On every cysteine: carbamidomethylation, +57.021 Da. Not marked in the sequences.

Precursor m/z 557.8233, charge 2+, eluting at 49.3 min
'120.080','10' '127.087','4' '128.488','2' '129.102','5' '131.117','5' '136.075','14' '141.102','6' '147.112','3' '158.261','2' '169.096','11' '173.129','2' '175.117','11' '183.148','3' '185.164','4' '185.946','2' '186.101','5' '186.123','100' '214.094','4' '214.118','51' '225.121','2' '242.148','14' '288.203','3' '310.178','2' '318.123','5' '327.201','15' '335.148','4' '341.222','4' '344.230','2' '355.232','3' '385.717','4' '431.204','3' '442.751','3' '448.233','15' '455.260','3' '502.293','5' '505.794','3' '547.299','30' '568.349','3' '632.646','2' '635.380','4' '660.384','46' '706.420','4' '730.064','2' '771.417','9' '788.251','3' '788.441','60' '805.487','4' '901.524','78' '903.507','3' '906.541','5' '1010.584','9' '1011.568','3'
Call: NVLQLVICR
ID confidence: firm, 99%
Not ruled out: none close
Mods: only the fixed ones
Formula: C48H87N15O13S
Calculated mass: 1113.6328 Da
Mass error: -0.7 ppm
Bond coverage: 7 of 8
From protein: Condensin complex subunit 1 (dpy-28, Q9U2M1)
Protein's organism: Caenorhabditis elegans
Fragment annotation:
  175.117 y1
  186.123 a2
  214.118 b2
  242.148 LQ internal
  310.178 b3-NH3
  318.123 y2-NH3
  327.201 b3
  335.148 y2
  355.232 LQL internal
  431.204 y3-NH3
  442.751 y7-NH3^2+
  448.233 y3
  455.260 b4
  547.299 y4
  568.349 b5
  660.384 y5
  771.417 y6-NH3
  788.441 y6
  901.524 y7

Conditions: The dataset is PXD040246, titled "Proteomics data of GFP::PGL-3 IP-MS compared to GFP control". The sample comes from Caenorhabditis elegans. Sample conditions: material: embryos; treatment: heat stress (26 °C); extract: GFP-Trap immunoprecipitation. Protein digestion was performed with trypsin. Spectra from Orbitrap Exploris 480, fragmentation method HCD.